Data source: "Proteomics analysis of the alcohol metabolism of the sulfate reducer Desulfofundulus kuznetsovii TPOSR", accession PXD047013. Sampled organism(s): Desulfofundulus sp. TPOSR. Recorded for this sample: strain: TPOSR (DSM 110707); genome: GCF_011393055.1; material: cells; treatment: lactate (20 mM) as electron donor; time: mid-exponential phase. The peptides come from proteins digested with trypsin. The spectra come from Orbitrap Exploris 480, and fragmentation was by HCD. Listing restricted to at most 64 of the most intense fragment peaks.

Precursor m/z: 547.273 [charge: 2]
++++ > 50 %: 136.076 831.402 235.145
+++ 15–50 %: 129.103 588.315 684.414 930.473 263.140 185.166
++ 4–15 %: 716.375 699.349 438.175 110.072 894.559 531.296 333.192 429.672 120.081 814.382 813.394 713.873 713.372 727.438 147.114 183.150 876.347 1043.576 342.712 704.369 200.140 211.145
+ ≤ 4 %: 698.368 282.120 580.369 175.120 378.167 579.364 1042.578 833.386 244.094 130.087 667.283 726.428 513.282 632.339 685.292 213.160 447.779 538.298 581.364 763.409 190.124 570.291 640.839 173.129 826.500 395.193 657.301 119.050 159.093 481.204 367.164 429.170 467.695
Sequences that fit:
1. YVDQGPTWK, 99%
Calculated mass: 1092.5240 Da
Share of listed intensity explained: 69%
Cleavages seen: 7 of 8
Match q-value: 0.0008
Protein: Large ribosomal subunit protein uL22 (rplV, A0A1M6G8B6)
Position in protein: 75-83
Neutral mass: 1092.531 Da
Residues whose order the peaks leave open: P6-T7
Fragment matches: y1-H2O+ = 129.103, y1-NH3+ = 130.087, imm. Y = 136.076, y1+ = 147.114, imm. W = 159.093, a2+ = 235.145, DQ internal = 244.094, b2+ = 263.140, y2+ = 333.192, b3+ = 378.167, y4-H2O+ = 513.282, y4+ = 531.296, y5+ = 588.315, y6-H2O+ = 698.368, y6-NH3+ = 699.349, y6+ = 716.375, y7-H2O+ = 813.394, y7-NH3+ = 814.382, y7+ = 831.402, y8+ = 930.473